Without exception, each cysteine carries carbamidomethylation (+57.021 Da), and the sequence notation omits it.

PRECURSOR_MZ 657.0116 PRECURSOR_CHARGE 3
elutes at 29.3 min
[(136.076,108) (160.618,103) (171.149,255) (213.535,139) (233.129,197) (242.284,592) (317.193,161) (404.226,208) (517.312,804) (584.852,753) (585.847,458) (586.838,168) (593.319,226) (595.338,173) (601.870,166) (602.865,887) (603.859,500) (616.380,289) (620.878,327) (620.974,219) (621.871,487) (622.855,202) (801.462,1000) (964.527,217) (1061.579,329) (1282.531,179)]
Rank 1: VVLCFTTSPYGGAVLSAAR
ID confidence: 0.90
Could also be: none found
Elemental formula: C88H141N23O26S
Monoisotopic mass: 1968.0139 Da
Intensity explained: 37%
Bond coverage: 7 of 18
Stretches of unproven order: V1-S8, G11-A13, A17-R19
Assigned peaks:
317.193	y3 +AAR
404.226	y4 +S
517.312	y5 +L
616.380	y6 +V
801.462	y9 +GGA
964.527	y10 +Y
1061.579	y11 +P
171.149	a2
136.076	Imm-Y

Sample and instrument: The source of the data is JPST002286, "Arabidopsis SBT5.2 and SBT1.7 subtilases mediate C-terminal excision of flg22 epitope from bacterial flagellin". Recorded for this sample: organism: Arabidopsis thaliana; strain: Columbia; material: native 2D gel piece of submerged culture medium; genotype: wild type; medium: B5 liquid medium with 1% sucrose; extract: in-gel Lys-C/trypsin digest. The digest was prepared with trypsin. Acquired on Q Exactive with HCD.